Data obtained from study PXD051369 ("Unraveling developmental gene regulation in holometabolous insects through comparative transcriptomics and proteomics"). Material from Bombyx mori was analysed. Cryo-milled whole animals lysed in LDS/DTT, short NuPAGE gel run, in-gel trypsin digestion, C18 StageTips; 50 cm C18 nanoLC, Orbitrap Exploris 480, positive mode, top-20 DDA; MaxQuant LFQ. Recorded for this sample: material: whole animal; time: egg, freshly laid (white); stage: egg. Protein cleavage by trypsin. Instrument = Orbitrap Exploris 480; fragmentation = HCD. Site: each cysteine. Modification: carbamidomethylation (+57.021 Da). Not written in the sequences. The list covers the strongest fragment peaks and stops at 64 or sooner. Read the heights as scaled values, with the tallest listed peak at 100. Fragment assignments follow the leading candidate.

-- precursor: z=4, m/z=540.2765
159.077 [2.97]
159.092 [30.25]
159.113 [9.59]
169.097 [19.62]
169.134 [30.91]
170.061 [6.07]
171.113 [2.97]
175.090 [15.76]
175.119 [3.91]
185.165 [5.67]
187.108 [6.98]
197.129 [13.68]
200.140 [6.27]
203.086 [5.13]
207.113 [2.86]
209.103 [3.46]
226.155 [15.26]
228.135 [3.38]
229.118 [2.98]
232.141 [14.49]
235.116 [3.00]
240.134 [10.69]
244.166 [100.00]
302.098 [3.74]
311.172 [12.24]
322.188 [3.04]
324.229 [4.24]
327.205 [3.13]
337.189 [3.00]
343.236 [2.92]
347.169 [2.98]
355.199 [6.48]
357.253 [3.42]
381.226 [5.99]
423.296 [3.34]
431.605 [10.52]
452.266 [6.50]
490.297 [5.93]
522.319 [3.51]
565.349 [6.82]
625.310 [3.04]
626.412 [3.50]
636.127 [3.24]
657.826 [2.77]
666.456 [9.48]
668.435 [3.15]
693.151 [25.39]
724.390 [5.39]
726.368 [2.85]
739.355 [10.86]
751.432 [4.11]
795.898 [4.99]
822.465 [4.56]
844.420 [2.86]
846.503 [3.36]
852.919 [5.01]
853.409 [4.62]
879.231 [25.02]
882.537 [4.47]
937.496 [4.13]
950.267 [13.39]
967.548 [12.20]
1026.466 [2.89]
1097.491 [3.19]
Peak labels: 244.166 = y2 | 381.226 = y3 | 452.266 = y4 | 565.349 = y5 | 751.432 = y6 | 822.465 = y7 | 937.496 = y8 | 657.826 = y11^2 | 739.355 = y12^2 | 795.898 = y13^2 | 852.919 = y14^2 | 187.108 = b2 | 355.199 = b4 | 226.155 = y2-H2O | 169.097 = b2-H2O | 240.134 = b3-H2O | 337.189 = b4-H2O | 159.113 = a2 | 327.205 = a4 | 159.077 = SA internal | 169.134 = PV-CO internal | 197.129 = PV internal | 200.140 = NL-CO internal | 209.103 = AH internal | 228.135 = NL internal | 311.172 = PVN internal | 322.188 = LAH internal | 159.092 = immonium W
Matches:
* VSAPVNLYH(+15.99)SHDAWLAHPK 0.35
* VSAPVNLYHSH(+15.99)DAWLAHPK 0.35
Precursor neutral mass: 2157.077 Da